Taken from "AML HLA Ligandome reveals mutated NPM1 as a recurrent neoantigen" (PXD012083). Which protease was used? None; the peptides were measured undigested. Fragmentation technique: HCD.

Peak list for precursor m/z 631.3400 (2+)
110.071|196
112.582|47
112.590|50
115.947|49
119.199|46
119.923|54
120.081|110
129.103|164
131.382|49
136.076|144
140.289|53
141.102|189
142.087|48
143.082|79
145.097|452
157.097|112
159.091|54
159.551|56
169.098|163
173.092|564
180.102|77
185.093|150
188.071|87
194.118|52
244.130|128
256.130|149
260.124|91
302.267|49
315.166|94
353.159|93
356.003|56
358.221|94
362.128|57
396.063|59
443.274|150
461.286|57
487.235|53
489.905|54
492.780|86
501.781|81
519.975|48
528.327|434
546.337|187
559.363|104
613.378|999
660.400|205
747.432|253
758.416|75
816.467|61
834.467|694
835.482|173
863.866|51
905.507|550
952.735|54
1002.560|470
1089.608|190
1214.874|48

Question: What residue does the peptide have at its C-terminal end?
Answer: That is leucine or isoleucine (L/I).

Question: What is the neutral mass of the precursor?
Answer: The value is 1260.665 Da, the product of (m/z − 1.00728) and 2.

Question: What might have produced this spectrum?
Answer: TASPASSTTARVI 0.99

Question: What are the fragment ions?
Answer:
- 141.102: internal PA-CO
- 145.097: a2
- 157.097: internal SP-CO
- 169.098: internal PA
- 173.092: b2
- 185.093: internal SP
- 256.130: internal ASP
- 260.124: b3
- 492.780: y10-H2O++
- 501.781: y10++
- 559.363: y5
- 660.400: y6
- 747.432: y7
- 816.467: y8-H2O
- 834.467: y8
- 905.507: y9
- 1002.560: y10
- 1089.608: y11

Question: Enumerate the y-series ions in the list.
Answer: y5, y6, y7, y8, y9, y10 and y11.

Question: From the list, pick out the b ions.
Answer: b2 and b3.

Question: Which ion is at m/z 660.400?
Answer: The ion y6 gives the peak at m/z 660.400; it corresponds to the last 6 residues (TTARVI), charge 1+.

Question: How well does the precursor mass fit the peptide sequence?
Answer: m/z calculated: 631.3410. Resulting error: -1.5 ppm.